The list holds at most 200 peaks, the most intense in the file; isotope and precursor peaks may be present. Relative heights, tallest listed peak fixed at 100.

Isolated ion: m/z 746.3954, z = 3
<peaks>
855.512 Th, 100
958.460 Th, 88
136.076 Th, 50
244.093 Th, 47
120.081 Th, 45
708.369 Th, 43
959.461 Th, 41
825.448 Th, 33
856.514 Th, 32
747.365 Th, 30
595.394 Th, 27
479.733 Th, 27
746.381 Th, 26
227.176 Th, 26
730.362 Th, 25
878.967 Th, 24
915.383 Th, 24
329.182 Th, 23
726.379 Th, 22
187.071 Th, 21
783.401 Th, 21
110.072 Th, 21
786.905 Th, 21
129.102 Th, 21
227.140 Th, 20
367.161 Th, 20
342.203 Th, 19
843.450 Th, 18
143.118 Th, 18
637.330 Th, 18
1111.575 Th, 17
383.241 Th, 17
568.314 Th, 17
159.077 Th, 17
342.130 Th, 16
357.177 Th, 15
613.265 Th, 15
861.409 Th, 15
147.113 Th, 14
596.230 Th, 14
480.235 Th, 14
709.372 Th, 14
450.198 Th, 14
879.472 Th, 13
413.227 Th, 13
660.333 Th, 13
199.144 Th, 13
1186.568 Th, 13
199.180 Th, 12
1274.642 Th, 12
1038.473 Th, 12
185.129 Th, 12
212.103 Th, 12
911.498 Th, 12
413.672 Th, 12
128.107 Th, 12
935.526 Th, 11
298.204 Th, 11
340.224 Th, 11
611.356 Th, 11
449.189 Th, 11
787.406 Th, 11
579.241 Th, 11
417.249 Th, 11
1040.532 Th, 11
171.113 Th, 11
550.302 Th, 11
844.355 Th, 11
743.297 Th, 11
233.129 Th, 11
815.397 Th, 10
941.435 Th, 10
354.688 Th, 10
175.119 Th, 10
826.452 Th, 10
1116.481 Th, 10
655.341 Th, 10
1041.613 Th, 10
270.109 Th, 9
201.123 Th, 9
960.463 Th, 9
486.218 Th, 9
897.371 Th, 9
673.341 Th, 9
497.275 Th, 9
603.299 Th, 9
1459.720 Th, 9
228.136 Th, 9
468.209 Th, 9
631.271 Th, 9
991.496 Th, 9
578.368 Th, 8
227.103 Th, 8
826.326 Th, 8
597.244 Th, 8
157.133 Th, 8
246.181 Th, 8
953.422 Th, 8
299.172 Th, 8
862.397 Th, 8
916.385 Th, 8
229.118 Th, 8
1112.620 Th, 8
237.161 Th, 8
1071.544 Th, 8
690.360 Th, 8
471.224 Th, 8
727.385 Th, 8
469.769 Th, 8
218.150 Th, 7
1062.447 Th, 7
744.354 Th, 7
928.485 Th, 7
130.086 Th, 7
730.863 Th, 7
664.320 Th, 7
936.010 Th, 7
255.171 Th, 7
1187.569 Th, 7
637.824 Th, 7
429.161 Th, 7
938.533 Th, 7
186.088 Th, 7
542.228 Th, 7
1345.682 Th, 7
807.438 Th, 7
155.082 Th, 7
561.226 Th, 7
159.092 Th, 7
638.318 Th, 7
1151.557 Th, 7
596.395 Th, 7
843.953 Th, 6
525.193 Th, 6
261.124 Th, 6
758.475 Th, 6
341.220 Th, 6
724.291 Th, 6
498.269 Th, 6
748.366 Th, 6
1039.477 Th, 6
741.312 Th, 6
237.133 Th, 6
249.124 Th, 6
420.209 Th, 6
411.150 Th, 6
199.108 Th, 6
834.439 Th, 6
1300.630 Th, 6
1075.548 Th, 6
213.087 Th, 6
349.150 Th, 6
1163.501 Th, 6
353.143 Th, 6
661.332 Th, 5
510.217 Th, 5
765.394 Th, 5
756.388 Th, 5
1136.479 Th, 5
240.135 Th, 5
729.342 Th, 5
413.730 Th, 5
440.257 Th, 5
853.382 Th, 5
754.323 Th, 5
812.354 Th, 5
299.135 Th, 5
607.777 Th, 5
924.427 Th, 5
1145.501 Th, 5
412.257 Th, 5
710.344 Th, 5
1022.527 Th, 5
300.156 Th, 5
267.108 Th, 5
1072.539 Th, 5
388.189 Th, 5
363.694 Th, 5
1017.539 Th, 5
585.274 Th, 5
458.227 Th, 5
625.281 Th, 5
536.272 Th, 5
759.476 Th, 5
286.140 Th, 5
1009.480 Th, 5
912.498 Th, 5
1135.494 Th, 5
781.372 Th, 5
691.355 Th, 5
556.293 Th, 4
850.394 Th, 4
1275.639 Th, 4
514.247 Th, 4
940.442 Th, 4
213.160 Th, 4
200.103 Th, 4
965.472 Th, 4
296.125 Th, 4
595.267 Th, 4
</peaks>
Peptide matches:
1. [Acetyl]-LVGQGASAVLLDLPNSGGEAQAK [favoured]
Interpreted peaks: 147.11 [y_1] | 218.15 [y_2] | 417.25 [y_4] | 660.33 [y_7] | 861.41 [y_9] | 958.46 [y_10] | 479.73 [y_10^2] | 1071.54 [y_11] | 536.27 [y_11^2] | 1186.57 [y_12] | 255.17 [b_2] | 497.28 [b_5] | 568.31 [b_6] | 655.34 [b_7] | 726.38 [b_8] | 825.45 [b_9] | 938.53 [b_10] | 129.10 [y_1-18] | 130.09 [y_1-17] | 201.12 [y_2-17] | 329.18 [y_3-17] | 940.44 [y_10-18] | 941.44 [y_10-17] | 471.22 [y_10-17^2] | 585.27 [y_12-17^2] | 237.16 [b_2-18] | 550.30 [b_6-18] | 637.33 [b_7-18] | 708.37 [b_8-18] | 807.44 [b_9-18] | 128.11 [a_1] | 227.18 [a_2] | 244.09 [internal GGE] | 299.14 [internal PNS] | 342.20 [internal LLD] | 480.24 [y_10^2 M+1] | 661.33 [y_7 M+1] | 709.37 [b_8-18 M+1] | 727.39 [b_8 M+1] | 826.45 [b_9 M+1] | 959.46 [y_10 M+1] | 960.46 [y_10 M+2] | 1072.54 [y_11 M+1] | 1187.57 [y_12 M+1]

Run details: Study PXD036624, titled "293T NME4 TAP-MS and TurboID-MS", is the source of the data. This sample is of Homo sapiens origin. Sample conditions: strain: HEK293T; material: cells; treatment: bait: NME4. Enzyme used for proteolysis: trypsin. Fragmentation by HCD; spectra measured on Q Exactive HF.